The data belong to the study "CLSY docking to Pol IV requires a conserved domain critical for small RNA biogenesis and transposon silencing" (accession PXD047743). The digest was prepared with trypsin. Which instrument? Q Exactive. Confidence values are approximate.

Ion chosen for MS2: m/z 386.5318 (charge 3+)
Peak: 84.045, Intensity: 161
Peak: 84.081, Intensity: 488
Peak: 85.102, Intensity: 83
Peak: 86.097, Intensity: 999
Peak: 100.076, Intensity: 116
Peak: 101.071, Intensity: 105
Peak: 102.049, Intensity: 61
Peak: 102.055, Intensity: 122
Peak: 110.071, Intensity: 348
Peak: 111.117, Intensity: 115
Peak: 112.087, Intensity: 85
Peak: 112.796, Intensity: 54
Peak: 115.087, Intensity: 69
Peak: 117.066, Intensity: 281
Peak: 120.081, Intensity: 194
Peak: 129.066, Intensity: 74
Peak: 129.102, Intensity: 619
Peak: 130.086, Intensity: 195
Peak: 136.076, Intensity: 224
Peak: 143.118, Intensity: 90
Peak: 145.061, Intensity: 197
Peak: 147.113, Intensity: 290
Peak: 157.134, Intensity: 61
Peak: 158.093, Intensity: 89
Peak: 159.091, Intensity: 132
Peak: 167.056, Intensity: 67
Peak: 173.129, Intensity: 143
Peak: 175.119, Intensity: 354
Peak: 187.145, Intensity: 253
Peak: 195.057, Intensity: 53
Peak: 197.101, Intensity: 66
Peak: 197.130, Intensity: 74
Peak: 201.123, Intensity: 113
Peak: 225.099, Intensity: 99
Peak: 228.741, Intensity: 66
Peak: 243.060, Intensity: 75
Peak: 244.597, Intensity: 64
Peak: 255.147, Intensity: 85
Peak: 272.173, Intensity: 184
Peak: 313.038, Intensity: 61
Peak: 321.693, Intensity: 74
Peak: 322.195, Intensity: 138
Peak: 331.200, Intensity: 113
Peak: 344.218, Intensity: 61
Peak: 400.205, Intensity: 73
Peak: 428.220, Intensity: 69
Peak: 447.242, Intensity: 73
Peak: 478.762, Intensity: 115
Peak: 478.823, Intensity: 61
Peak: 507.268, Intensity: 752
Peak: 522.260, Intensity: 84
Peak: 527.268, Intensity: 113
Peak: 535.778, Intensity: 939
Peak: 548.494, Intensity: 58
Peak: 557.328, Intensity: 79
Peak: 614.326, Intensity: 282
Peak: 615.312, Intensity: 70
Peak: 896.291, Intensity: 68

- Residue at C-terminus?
  R (arginine).

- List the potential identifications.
  1. SGGWRPSSAPR, probability 0.99

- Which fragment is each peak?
  535.778	y(10)^2
507.268	y(9)^2
175.119	y(1)
614.326	y(6)
117.066	a(2)
145.061	b(2)
272.173	y(2)
159.091	imm(W)
478.762	y(8)^2
527.268	y(10)-NH3^2
158.093	y(1)-NH3
255.147	y(2)-NH3
112.087	imm(R-NH3)

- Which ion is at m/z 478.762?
  m/z 478.762 corresponds to y(8)^2, i.e. the last 8 residues (WRPSSAPR), charge 2+.